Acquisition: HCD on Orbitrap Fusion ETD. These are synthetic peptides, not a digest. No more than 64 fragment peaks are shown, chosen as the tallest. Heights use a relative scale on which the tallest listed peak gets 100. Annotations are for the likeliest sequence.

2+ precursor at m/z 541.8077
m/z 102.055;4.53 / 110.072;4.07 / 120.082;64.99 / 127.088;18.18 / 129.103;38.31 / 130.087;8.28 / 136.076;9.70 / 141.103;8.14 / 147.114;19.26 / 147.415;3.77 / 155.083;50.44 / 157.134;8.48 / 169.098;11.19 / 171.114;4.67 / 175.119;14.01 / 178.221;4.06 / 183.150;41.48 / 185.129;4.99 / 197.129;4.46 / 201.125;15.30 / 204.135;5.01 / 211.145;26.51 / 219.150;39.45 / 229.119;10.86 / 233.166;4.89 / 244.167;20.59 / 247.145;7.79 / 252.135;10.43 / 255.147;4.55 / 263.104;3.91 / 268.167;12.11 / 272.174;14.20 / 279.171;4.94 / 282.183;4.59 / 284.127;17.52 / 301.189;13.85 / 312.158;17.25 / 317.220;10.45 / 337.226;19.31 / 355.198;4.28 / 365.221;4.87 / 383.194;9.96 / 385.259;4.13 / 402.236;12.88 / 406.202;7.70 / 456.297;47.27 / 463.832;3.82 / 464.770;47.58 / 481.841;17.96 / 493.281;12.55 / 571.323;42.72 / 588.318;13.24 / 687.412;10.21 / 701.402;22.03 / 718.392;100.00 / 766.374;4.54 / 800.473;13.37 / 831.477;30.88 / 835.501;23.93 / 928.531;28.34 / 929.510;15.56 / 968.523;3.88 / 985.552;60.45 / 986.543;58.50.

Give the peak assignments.
y1 175.119; y2 272.174; y3 385.259; y4 456.297; y5 571.323; y6 718.392; y7 831.477; y8 928.531; y8^2 464.770; y9 985.552; y9^2 493.281; b2 155.083; b3 252.135; b4 365.221; y2-NH3 255.147; y9-NH3 968.523; a2 127.088; a4 337.226; int AL-CO 157.134; int PL-CO 183.150; int AL 185.129; int PL 211.145; int FD 263.104; int GPL 268.167; int ALP 282.183; immonium F 120.082; y9 isotope 986.543

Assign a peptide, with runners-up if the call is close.
PGPLFDALPR
Conf.: very high, 99%
Next best: nothing close

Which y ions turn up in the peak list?
y1, y2, y3, y4, y5, y6, y7, y8 and y9.

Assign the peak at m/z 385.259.
m/z 385.259 corresponds to y3, i.e. the last 3 residues (LPR), charge 1+.

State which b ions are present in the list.
b2, b3 and b4.